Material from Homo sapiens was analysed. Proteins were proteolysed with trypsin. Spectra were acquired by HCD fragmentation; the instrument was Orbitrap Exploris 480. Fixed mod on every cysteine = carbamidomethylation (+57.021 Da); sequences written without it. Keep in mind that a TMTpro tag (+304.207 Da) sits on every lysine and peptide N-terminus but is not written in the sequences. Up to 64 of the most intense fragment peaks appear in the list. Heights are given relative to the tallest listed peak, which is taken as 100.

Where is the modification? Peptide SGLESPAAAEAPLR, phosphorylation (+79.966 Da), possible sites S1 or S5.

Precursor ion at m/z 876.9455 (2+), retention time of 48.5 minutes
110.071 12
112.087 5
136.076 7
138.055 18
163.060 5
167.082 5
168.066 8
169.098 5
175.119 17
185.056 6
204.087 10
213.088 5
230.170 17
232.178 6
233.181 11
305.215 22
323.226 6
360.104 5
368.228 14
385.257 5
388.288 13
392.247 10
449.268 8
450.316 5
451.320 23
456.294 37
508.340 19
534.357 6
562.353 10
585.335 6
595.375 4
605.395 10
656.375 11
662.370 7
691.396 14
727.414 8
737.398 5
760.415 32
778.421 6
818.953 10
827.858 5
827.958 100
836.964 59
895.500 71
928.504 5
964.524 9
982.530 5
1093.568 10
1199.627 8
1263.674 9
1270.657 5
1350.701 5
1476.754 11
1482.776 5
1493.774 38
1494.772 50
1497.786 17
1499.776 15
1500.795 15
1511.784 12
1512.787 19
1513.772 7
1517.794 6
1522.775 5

The ions b_1 at 392.247, b_3 at 562.353 and b_4 at 691.396 fit S5 and not S1. Modification site S5, peptide SGLES(ph)PAAAEAPLR.

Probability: 99%
Ions assigned: 175.119 [y_1], 385.257 [y_3], 456.294 [y_4], 585.335 [y_5], 656.375 [y_6], 727.414 [y_7], 895.500 [y_9], 392.247 [b_1], 449.268 [b_2], 562.353 [b_3], 691.396 [b_4], 368.228 [y_3-NH3], 964.524 [y_10-H3PO4], 1093.568 [y_11-H3PO4], 1263.674 [y_13-H3PO4], 760.415 [b_5-H3PO4], 928.504 [b_7-H3PO4], 1199.627 [b_10-H3PO4], 1270.657 [b_11-H3PO4], 534.357 [a_3], 827.958 [precursor-H3PO4^2], 169.098 [int PA], 112.087 [imm(R-NH3)], 305.215 [tag ion]